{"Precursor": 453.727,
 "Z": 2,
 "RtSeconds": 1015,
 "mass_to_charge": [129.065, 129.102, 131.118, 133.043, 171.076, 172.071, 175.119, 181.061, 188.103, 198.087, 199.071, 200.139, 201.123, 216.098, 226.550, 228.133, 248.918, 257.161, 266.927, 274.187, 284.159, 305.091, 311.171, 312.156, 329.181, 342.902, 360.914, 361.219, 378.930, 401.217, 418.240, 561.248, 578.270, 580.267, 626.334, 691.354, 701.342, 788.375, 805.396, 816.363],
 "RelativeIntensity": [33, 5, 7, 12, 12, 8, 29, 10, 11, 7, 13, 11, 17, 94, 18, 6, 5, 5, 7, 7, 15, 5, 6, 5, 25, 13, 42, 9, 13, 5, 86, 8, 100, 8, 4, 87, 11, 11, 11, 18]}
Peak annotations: 133.04 [immonium C(cam)]; 175.12 [y1]; 188.10 [a2]; 198.09 [b2-H2O]; 199.07 [b2-NH3]; 200.14 [int. NL-CO]; 216.10 [b2]; 228.13 [int. NL]; 257.16 [y2-NH3]; 274.19 [y2]; 305.09 [int. C(cam)GS]; 311.17 [b3-H2O]; 312.16 [b3-NH3]; 329.18 [b3]; 361.22 [y3]; 401.22 [y4-NH3]; 418.24 [y4]; 561.25 [y5-NH3]; 578.27 [y5]; 691.35 [y6]; 788.38 [y7-NH3]; 805.40 [y7]
Top candidate: TNLC(cam)GSVR
Conf.: firm
Modified residues: carbamidomethylation on C4
Chemical formula: C35H63N13O13S
Intensity explained: 69%
Residues whose order the peaks leave open: none

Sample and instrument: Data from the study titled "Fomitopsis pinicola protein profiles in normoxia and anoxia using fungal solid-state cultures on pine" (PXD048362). The sample was taken from Fomitopsis pinicola. The proteins had been digested by trypsin. The instrument used was Orbitrap Exploris 480.